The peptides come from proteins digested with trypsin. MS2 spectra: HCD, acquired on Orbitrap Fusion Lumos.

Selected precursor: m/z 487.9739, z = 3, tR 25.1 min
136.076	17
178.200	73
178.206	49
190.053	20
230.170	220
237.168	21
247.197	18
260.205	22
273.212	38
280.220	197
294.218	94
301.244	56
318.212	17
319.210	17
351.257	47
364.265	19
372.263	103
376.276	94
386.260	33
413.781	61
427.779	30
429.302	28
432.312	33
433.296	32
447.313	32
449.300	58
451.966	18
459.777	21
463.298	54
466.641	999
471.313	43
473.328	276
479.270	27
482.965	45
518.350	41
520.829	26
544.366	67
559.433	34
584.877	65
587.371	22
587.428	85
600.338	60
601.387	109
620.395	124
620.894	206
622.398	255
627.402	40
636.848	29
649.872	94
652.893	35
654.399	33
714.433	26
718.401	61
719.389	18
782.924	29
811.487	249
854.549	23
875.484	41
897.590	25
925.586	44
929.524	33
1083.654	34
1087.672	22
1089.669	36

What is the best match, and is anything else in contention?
{"[TMT6plex]-K[TMT6plex]PSM[Oxidation]APK[TMT6plex]": "99%"}

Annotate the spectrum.
466.641 precursor-CH4SO³⁺ | 473.328 y2 | 811.487 y6-CH4SO | 230.170 tag ion | 376.276 y1 | 294.218 b1²⁺ | 587.428 b1 | 544.366 y3 | 925.586 b5-CH4SO | 875.484 y6 | 627.402 y4-CH4SO | 559.433 a1 | 386.260 b3²⁺ | 714.433 y5-CH4SO | 854.549 b4-CH4SO | 237.168 y2²⁺ | 459.777 b4²⁺

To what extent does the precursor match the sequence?
The expected m/z is 487.9737, making the error +0.4 ppm.

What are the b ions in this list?
b1, b3 and b4.

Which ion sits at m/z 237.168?
m/z 237.168 is labelled y2²⁺, which refers to the last 2 residues (PK), charge 2+.

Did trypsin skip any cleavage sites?
No missed sites.